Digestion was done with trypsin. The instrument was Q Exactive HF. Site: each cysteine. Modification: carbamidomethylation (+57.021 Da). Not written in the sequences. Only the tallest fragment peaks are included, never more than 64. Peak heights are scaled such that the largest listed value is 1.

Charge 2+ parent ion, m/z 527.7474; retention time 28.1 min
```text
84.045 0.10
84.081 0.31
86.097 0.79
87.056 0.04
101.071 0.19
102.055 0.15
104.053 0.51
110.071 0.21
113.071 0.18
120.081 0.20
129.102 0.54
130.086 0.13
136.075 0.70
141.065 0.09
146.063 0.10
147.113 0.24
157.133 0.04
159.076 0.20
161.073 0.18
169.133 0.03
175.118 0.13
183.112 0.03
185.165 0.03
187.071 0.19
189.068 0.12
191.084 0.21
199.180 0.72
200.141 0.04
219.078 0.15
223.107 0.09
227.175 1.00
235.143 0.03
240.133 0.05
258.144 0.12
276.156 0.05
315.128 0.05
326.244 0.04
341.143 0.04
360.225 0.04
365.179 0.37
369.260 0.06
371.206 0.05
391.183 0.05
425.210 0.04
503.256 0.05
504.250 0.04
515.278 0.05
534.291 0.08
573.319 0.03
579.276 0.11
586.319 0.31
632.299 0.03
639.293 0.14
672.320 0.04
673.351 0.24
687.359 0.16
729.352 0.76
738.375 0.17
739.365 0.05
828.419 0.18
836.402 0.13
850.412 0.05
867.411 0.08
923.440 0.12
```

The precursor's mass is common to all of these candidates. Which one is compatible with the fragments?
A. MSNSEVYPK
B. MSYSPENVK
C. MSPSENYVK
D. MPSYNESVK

B, which is MSYSPENVK. Matches (b and y ions) = 4 for A, 7 for B, 5 for C and 3 for D.

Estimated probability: 99%
What each peak is: 84.045 (immonium E-H2O), 84.081 (immonium K-NH3), 87.056 (immonium N), 102.055 (immonium E), 104.053 (immonium M), 129.102 (y1-H2O), 130.086 (y1-NH3), 136.075 (immonium Y), 147.113 (y1), 191.084 (a2), 219.078 (b2), 341.143 (PEN internal), 360.225 (y3), 586.319 (y5), 673.351 (y6), 836.402 (y7), 923.440 (y8)
Looks chimeric with: IIVPEGNNAK (2+, m/z 527.80): 227.175 (b2), 326.244 (b3), 503.256 (y5), 632.299 (y6), 729.352 (y7), 828.419 (y8)